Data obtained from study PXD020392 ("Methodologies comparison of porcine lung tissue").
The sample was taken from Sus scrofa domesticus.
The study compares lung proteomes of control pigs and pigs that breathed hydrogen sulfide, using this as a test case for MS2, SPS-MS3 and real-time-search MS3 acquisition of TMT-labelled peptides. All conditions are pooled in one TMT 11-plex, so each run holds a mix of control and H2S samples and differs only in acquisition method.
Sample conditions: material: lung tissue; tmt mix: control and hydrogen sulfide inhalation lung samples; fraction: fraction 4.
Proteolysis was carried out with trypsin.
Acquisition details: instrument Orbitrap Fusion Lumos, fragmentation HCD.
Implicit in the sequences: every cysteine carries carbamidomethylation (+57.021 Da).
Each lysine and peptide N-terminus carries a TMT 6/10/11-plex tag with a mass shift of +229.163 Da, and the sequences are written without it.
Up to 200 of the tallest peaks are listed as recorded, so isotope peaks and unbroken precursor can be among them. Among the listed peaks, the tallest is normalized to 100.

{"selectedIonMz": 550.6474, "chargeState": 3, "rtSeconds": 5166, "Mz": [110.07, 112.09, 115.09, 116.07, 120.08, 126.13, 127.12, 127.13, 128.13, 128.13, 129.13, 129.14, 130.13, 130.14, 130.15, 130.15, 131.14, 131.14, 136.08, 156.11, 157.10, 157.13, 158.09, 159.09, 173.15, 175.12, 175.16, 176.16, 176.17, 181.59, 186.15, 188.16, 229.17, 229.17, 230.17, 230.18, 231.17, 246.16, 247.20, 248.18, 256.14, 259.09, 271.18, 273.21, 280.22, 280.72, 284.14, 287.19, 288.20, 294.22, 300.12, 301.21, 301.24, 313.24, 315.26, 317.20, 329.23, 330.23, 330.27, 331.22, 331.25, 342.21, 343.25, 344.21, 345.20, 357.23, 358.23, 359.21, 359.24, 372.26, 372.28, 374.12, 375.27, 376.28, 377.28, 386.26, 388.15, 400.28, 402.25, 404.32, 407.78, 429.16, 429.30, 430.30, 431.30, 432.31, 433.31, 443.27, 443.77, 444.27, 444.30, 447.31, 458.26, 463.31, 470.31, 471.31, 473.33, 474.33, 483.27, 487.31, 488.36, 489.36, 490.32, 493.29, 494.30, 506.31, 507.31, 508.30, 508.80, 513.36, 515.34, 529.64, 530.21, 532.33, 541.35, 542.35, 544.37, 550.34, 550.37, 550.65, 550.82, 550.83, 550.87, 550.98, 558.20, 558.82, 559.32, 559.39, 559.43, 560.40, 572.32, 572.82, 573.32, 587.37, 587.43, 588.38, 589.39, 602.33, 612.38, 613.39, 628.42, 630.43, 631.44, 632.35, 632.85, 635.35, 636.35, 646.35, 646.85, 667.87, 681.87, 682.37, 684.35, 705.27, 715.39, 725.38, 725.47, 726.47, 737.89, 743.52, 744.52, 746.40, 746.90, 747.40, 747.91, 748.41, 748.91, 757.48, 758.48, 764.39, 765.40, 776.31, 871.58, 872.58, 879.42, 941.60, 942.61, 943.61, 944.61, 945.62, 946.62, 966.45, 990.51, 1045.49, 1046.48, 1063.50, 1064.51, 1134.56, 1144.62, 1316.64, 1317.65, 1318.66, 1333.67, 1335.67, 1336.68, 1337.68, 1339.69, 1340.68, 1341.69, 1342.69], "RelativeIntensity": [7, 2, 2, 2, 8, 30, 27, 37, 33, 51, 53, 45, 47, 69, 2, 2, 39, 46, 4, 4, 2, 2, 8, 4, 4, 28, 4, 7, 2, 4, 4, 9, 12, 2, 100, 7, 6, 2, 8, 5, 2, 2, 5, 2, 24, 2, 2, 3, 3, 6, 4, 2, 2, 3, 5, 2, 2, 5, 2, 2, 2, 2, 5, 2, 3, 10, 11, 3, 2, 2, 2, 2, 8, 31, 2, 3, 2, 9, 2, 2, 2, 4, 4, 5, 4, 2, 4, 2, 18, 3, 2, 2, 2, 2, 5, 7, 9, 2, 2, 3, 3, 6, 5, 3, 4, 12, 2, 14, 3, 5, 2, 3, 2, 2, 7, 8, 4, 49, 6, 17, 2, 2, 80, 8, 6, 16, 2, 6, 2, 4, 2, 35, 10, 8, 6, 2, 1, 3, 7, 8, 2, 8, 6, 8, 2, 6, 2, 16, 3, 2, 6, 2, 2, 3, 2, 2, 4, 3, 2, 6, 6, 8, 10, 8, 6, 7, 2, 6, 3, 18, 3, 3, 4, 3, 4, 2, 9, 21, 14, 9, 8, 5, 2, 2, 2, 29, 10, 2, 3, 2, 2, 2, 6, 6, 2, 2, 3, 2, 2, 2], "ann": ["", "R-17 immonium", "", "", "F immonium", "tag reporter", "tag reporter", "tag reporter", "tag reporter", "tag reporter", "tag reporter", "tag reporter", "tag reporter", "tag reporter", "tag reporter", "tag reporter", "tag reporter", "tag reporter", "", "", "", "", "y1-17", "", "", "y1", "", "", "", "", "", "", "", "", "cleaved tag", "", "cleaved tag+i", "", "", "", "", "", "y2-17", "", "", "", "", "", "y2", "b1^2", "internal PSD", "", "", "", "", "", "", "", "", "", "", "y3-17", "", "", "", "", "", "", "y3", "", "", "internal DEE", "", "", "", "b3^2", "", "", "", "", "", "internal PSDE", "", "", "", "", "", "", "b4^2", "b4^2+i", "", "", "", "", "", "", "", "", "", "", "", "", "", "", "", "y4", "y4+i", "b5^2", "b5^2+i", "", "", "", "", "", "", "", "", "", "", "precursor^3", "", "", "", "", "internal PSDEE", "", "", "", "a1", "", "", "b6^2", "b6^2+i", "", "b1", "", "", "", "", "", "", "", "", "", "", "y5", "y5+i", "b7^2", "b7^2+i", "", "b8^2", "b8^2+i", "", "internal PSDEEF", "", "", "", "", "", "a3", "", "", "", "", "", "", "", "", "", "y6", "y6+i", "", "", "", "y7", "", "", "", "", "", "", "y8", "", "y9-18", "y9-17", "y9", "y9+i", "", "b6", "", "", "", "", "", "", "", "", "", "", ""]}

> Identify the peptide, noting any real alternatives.
KPSDEEFALR
Certainty: 0.99

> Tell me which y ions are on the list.
y1, y2, y3, y4, y5, y6, y7, y8 and y9.

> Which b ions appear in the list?
b1, b3, b4, b5, b6, b7 and b8.

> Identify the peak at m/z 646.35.
Peak m/z 646.35 -> b7^2: the first 7 residues (KPSDEEF), charge 2+.

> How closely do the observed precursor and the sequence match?
The theoretical m/z is 550.6469, which gives an error of +0.8 ppm.